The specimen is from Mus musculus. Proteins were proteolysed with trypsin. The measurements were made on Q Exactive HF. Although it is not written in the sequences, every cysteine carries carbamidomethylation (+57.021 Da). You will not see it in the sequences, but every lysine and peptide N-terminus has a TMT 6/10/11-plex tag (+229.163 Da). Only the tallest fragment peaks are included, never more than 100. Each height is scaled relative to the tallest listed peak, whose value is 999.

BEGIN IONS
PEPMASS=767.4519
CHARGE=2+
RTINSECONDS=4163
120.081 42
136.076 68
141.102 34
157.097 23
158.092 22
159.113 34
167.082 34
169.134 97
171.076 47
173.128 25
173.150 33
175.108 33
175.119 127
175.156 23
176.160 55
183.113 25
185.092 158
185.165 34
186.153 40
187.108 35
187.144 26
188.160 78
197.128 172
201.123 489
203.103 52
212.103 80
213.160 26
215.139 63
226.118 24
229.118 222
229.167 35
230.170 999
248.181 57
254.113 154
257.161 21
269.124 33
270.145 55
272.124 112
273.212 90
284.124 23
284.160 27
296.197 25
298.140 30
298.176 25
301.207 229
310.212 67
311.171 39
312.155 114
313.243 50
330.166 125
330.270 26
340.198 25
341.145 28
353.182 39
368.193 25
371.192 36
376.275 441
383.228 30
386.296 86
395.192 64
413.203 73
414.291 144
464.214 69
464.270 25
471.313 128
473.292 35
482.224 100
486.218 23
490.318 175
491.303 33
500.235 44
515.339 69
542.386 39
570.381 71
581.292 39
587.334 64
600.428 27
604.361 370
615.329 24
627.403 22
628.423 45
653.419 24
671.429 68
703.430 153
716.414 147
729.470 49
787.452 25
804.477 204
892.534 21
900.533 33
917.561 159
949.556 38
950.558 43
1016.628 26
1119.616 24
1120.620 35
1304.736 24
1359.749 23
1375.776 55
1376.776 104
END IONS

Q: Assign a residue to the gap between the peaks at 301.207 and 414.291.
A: The spacing comes out at 113.084. That corresponds to leucine or isoleucine (L/I), residue mass 113.084.

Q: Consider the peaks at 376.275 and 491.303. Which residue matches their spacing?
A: Peak-to-peak difference 115.028; matches aspartate (D), residue mass 115.027.

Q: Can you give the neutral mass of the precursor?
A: First m/z − 1.00728, then × 2: 1532.889 Da.

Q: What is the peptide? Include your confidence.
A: AIGVTFPQDK
Estimated confidence: fairly confident, 90%
Also possible: nothing close

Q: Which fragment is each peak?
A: 120.08 (immonium F); 230.17 (tag ion); 273.21 (a1); 301.21 (b1); 376.28 (y1); 386.30 (a2); 414.29 (b2); 471.31 (b3); 473.29 (y2-18); 491.30 (y2); 542.39 (a4); 570.38 (b4); 653.42 (b5-18); 671.43 (b5); 716.41 (y4); 1120.62 (y8)

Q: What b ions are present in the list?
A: b1, b2, b3, b4 and b5.

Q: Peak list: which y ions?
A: y1, y2, y4 and y8.

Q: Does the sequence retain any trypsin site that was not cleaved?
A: Count: 0.

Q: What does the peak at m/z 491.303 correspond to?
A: The peak at m/z 491.303 belongs to y2, i.e. the last 2 residues (DK), charge 1+.